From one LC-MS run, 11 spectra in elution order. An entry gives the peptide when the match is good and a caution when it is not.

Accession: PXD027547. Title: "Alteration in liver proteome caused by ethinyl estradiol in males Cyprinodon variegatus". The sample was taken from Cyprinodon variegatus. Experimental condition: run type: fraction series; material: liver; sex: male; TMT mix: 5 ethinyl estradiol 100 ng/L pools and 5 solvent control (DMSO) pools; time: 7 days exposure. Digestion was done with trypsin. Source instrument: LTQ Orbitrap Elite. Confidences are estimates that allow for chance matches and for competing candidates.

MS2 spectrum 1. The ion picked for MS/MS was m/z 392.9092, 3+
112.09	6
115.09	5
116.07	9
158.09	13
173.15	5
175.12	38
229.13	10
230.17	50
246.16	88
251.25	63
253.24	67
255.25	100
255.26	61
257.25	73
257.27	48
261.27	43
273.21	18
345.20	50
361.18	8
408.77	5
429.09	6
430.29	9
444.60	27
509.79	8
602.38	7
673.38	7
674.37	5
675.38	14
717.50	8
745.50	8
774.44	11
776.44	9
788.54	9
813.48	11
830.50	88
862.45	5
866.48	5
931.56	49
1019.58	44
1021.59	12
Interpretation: (tmt)-K(tmt)GTAN(deam)AR 0.98
Theoretical neutral mass: 1175.7028 Da | Cleavages seen: 4 of 6
Ions assigned: 175.12 y(1) | 246.16 y(2) | 361.18 y(3) | 745.50 b(3) | 408.77 b(4)++ | 931.56 b(5) | 158.09 y(1)-NH3 | 229.13 y(2)-NH3 | 717.50 a(3) | 112.09 R-NH3 immonium | 230.17 intact tag

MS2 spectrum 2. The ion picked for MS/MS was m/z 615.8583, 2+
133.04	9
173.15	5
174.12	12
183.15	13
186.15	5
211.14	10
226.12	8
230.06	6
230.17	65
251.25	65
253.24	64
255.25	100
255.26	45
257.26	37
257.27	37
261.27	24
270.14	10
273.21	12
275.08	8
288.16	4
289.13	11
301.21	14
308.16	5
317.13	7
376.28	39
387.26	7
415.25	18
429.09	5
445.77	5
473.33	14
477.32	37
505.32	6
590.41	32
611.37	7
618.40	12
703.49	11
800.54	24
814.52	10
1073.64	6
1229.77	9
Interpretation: (tmt)-DLVTNVSPR via the M+1 peak 0.60
Ions assigned: 230.17 intact tag

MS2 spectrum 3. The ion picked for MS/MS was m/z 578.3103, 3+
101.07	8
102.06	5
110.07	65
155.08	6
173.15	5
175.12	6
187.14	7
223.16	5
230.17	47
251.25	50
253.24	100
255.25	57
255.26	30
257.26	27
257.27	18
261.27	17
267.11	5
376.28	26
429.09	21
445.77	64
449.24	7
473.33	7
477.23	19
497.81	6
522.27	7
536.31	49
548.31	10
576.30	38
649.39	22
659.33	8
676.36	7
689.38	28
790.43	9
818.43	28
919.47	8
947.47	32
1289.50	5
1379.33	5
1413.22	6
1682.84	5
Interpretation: (tmt)-SC(cam)VLEEHIC(cam)K(tmt) 0.99
Theoretical neutral mass: 1731.9054 Da | Cleavages seen: 8 of 9 | Specificity: one end was not made by the enzyme
Ions assigned: 376.28 y(1) | 536.31 y(2) | 649.39 y(3) | 477.23 b(2) | 576.30 b(3) | 689.38 b(4) | 818.43 b(5) | 947.47 b(6) | 449.24 a(2) | 548.31 a(3) | 790.43 a(5) | 919.47 a(6) | 102.06 E immonium | 110.07 H immonium | 230.17 intact tag

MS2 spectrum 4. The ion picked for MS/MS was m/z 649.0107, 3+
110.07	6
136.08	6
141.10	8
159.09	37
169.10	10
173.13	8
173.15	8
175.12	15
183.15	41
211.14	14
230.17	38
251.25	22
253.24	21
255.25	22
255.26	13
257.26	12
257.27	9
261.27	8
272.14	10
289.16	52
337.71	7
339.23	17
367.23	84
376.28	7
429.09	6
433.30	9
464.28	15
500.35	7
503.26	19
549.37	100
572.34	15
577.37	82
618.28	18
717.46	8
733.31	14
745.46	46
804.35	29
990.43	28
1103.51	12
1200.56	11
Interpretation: (tmt)-HPLPAPIWADDVDNR 0.99
Theoretical neutral mass: 1944.0057 Da | Cleavages seen: 13 of 14 | Specificity: one end was not made by the enzyme
Ions assigned: 175.12 y(1) | 289.16 y(2) | 503.26 y(4) | 618.28 y(5) | 733.31 y(6) | 804.35 y(7) | 990.43 y(8) | 1103.51 y(9) | 1200.56 y(10) | 367.23 b(1) | 464.28 b(2) | 577.37 b(3) | 337.71 b(4)++ | 745.46 b(5) | 272.14 y(2)-NH3 | 339.23 a(1) | 549.37 a(3) | 717.46 a(5) | 141.10 internal-PA-CO | 169.10 internal-PA | 183.15 internal-PL-CO | 211.14 internal-PL | 110.07 H immonium | 159.09 W immonium | 230.17 intact tag

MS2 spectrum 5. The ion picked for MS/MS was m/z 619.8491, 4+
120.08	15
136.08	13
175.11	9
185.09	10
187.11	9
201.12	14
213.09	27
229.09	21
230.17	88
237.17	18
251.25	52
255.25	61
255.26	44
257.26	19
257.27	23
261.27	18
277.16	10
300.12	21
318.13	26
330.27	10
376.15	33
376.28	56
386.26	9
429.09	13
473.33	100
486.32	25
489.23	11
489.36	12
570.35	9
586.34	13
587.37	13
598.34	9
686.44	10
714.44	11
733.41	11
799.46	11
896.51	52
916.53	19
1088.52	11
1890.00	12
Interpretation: TTDIQK(tmt)PDYLATVDVNPK(tmt) 0.90
Theoretical neutral mass: 2475.3626 Da | Cleavages seen: 6 of 17
Ions assigned: 376.28 y(1) | 473.33 y(2) | 237.17 y(2)++ | 587.37 y(3) | 686.44 y(4) | 318.13 b(3) | 916.53 b(6) | 1890.00 b(15) | 570.35 y(3)-NH3 | 185.09 b(2)-H2O | 300.12 b(3)-H2O | 175.11 a(2) | 376.15 internal-PDY | 489.23 internal-PDYL | 714.44 internal-DIQK(tmt) | 733.41 internal-K(tmt)PDY | 136.08 Y immonium | 230.17 intact tag

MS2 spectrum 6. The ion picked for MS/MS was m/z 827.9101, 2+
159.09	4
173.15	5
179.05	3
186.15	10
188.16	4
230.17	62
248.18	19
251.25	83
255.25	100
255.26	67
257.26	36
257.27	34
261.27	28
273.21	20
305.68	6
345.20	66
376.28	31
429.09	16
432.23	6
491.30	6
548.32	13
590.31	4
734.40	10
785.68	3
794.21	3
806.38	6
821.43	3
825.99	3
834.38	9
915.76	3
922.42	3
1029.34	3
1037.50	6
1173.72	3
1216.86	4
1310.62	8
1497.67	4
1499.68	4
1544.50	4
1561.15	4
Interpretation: (tmt)-N(deam)SWSESWGDK(tmt) 0.99
Theoretical neutral mass: 1653.8040 Da | Cleavages seen: 8 of 9
Ions assigned: 376.28 y(1) | 491.30 y(2) | 548.32 y(3) | 734.40 y(4) | 821.43 y(5) | 1037.50 y(7) | 1310.62 y(9) | 345.20 b(1) | 432.23 b(2) | 834.38 b(5) | 590.31 a(3) | 159.09 W immonium | 230.17 intact tag

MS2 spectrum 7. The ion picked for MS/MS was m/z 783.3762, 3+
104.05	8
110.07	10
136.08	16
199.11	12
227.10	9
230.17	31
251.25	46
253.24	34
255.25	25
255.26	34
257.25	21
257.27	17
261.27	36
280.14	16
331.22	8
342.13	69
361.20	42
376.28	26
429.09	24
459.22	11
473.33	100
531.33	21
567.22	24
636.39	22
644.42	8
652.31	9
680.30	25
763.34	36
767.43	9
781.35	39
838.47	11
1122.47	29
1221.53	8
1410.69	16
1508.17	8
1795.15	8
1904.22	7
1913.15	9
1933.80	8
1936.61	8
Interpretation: AAHGDDITPEDVMSAAMYPK(tmt) 0.99
Theoretical neutral mass: 2347.1027 Da | Cleavages seen: 11 of 19
Ions assigned: 376.28 y(1) | 473.33 y(2) | 636.39 y(3) | 767.43 y(4) | 838.47 y(5) | 280.14 b(3) | 567.22 b(6) | 680.30 b(7) | 781.35 b(8) | 1122.47 b(11) | 1221.53 b(12) | 763.34 b(8)-H2O | 652.31 a(7) | 199.11 internal-TP | 227.10 internal-PE | 342.13 internal-PED | 104.05 M immonium | 110.07 H immonium | 136.08 Y immonium | 230.17 intact tag

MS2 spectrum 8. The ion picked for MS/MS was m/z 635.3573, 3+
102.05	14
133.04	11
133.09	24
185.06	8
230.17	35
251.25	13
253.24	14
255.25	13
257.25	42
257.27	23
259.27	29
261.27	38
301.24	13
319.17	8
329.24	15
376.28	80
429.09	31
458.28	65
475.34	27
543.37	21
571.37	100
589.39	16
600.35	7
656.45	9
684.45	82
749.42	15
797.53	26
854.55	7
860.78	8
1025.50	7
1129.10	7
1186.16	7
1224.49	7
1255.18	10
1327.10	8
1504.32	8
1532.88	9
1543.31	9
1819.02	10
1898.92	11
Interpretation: (tmt)-VELLLGN(deam)GEC(cam)NVK(tmt) 0.90
Theoretical neutral mass: 1903.0490 Da | Cleavages seen: 10 of 12
Ions assigned: 376.28 y(1) | 475.34 y(2) | 589.39 y(3) | 749.42 y(4) | 329.24 b(1) | 458.28 b(2) | 571.37 b(3) | 684.45 b(4) | 797.53 b(5) | 854.55 b(6) | 301.24 a(1) | 543.37 a(3) | 656.45 a(4) | 102.05 E immonium | 133.04 C(cam) immonium | 230.17 intact tag

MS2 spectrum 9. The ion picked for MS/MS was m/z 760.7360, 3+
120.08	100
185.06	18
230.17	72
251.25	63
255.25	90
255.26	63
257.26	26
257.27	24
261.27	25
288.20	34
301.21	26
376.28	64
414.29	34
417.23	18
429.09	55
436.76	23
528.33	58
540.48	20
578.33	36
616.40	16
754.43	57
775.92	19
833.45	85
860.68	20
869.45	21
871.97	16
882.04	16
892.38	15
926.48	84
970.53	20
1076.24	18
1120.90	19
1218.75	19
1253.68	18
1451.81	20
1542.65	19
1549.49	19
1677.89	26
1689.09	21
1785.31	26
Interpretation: (tmt)-AINPEN(deam)GFFGVAPGTSDK(tmt) 0.70
Ions assigned: 376.28 y(1) | 578.33 y(3) | 833.45 y(6) | 417.23 y(6)++ | 301.21 b(1) | 414.29 b(2) | 528.33 b(3) | 754.43 b(5) | 869.45 b(6) | 926.48 b(7) | 120.08 F immonium | 230.17 intact tag

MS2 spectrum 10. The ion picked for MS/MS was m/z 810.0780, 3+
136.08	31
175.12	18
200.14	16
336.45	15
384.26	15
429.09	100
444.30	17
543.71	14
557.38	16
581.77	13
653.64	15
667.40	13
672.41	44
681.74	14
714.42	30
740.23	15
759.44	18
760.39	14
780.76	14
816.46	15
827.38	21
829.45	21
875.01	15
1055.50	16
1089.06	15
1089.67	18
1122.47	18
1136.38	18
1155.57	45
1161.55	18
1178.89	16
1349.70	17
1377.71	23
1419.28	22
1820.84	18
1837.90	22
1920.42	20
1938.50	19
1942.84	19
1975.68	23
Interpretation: (tmt)-LTLDSGNDN(deam)LYYDLAQNLR 0.50; else (tmt)-LTLDSGN(deam)DNLYYDLAQNLR 0.40
Ions assigned, assuming the first: 175.12 y(1) | 714.42 y(6) | 829.45 y(7) | 1155.57 y(9) | 444.30 b(2) | 557.38 b(3) | 672.41 b(4) | 759.44 b(5) | 816.46 b(6) | 136.08 Y immonium

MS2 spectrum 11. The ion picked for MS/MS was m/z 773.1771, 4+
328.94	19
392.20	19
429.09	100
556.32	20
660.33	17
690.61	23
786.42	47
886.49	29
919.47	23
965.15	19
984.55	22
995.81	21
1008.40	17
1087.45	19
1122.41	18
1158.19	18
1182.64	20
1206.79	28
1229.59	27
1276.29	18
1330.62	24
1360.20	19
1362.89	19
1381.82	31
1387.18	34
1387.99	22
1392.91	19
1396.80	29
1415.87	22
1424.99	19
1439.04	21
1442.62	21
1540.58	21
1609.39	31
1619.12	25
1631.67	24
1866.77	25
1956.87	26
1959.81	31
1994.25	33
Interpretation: (tmt)-EAAGVEVVLLNTPAGDLQAGDLGLGAVPGR via the M+1 peak 0.55
Ions assigned: 556.32 y(6) | 786.42 b(6) | 984.55 b(8)